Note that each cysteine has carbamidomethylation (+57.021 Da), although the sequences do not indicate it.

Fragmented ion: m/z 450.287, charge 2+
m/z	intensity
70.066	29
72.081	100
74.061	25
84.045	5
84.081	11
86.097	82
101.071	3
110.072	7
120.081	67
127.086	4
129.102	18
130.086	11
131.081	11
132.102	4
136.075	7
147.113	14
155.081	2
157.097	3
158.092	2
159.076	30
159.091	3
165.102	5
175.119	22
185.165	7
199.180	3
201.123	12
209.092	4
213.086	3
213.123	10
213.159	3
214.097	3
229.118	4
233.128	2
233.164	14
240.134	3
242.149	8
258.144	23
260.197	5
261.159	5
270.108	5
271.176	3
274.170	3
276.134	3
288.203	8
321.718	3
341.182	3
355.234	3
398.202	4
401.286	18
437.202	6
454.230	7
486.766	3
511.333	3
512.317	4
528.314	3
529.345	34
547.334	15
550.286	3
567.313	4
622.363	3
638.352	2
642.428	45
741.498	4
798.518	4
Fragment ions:
* 175.12 = y1
* 288.20 = y2
* 401.29 = y3
* 529.35 = y4
* 642.43 = y5
* 321.72 = y5 2+
* 741.50 = y6
* 798.52 = y7
* 159.08 = b2
* 258.14 = b3
* 158.09 = y1-NH3
* 271.18 = y2-NH3
* 511.33 = y4-H2O
* 512.32 = y4-NH3
* 240.13 = b3-H2O
* 74.06 = a1
* 131.08 = a2
* 129.10 = int(GV-CO)
* 157.10 = int(GV)
* 185.17 = int(VL-CO)
* 213.16 = int(VL)
* 242.15 = int(LQ)
* 355.23 = int(LQL)
* 72.08 = immonium V
* 84.05 = immonium Q-NH3
* 86.10 = immonium L/I
* 101.07 = immonium Q
Peptide call: TGVLQLLR
Match probability: 0.99
Modifications: none; Explained intensity: 62%; Cleavages seen: 7 of 7; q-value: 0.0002; Source protein: Histamine N-methyltransferase (LOC127366032, A0A8C4HZB9); Residues the ladder does not order: none

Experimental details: Taxon: Dicentrarchus labrax. Conditions of this sample: material: liver; time: 85 days of feeding. The protease here was trypsin. MS instrument: Q Exactive.